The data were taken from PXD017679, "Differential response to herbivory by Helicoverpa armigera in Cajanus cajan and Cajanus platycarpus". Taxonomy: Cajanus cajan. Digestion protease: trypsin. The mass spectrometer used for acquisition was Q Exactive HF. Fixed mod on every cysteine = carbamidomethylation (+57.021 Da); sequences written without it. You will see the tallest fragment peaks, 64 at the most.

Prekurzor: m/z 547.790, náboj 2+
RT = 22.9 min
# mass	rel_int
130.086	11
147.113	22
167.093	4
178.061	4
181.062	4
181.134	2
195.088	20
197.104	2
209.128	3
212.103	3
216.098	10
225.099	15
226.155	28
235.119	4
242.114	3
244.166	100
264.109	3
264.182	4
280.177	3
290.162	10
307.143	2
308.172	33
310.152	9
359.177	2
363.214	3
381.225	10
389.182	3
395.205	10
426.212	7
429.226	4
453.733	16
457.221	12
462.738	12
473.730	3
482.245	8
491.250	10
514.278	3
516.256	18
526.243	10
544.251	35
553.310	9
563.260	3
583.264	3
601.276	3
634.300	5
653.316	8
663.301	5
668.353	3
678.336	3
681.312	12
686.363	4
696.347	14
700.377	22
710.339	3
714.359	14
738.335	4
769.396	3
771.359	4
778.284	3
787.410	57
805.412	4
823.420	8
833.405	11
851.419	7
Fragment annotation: 147.113 y1 +K; 244.166 y2 +P; 381.225 y3 +H; 553.310 y5 +TA; 700.377 y6 +F; 787.410 y7 +S; 462.738 y8^2 +H; 491.250 y9^2 +G; 308.172 b3 +LGH; 395.205 b4 +S; 714.359 b7 +FTA; 851.419 b8 +H; 426.212 b8^2; 130.086 y1-NH3; 226.155 y2-H2O; 363.214 y3-H2O; 769.396 y7-H2O; 453.733 y8-H2O^2; 482.245 y9-H2O^2; 290.162 b3-H2O; 696.347 b7-H2O; 833.405 b8-H2O; 280.177 a3; 686.363 a7; 823.420 a8; 167.093 int. GH-CO; 195.088 int. GH; 197.104 int. HS-CO; 225.099 int. HS; 235.119 int. HP; 310.152 int. TAH; 457.221 int. FTAH
Possible identities:
  LGHSFTAHPK	0.99
Mods: none | Chemical formula: C50H75N15O13 | Theoretical neutral mass: 1093.5669 Da | Bonds covered: 8 of 9 | From protein: carotenoid 9,10-dioxygenase (KK1_022683, A0A151TPR4) | Position in protein: 217-226 | Organism: Cajanus cajan | Measured neutral mass: 1093.565 Da